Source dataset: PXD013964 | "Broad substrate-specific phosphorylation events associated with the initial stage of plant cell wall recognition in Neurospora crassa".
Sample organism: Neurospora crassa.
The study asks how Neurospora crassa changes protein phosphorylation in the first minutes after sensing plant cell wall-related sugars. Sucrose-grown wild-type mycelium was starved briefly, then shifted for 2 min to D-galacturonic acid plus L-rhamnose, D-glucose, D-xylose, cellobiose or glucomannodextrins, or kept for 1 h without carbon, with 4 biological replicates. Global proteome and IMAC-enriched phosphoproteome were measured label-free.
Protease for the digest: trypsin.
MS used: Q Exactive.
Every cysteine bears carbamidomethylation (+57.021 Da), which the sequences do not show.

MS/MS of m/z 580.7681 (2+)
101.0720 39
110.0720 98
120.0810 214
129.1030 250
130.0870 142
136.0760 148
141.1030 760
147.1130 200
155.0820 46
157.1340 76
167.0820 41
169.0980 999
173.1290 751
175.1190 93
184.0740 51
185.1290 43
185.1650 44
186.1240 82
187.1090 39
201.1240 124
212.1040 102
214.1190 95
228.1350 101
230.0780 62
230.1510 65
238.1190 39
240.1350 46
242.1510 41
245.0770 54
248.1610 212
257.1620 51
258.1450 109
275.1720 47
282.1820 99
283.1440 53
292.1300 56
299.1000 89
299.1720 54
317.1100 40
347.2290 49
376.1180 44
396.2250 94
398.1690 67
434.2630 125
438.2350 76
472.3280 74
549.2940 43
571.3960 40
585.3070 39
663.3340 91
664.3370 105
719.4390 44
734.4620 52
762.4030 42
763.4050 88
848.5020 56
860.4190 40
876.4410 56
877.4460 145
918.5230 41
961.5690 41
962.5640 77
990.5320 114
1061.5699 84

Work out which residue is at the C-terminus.
K, that is, lysine.

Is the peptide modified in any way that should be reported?
No modifications to list.

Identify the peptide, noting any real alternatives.
SLEDMFYQK
Certainty: 0.99

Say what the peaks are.
m/z 147.1130: y1
m/z 275.1720: y2
m/z 438.2350: y3
m/z 585.3070: y4
m/z 201.1240: b2
m/z 129.1030: y1-H2O
m/z 130.0870: y1-NH3
m/z 257.1620: y2-H2O
m/z 258.1450: y2-NH3
m/z 173.1290: a2
m/z 376.1180: int. EDM
m/z 101.0720: immonium Q
m/z 120.0810: immonium F
m/z 136.0760: immonium Y

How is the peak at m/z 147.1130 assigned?
m/z 147.1130 is y1: the last residue (K), charge 1+.

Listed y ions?
y1, y2, y3 and y4.

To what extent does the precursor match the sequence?
The deviation from the calculated m/z of 580.7683 is -0.3 ppm.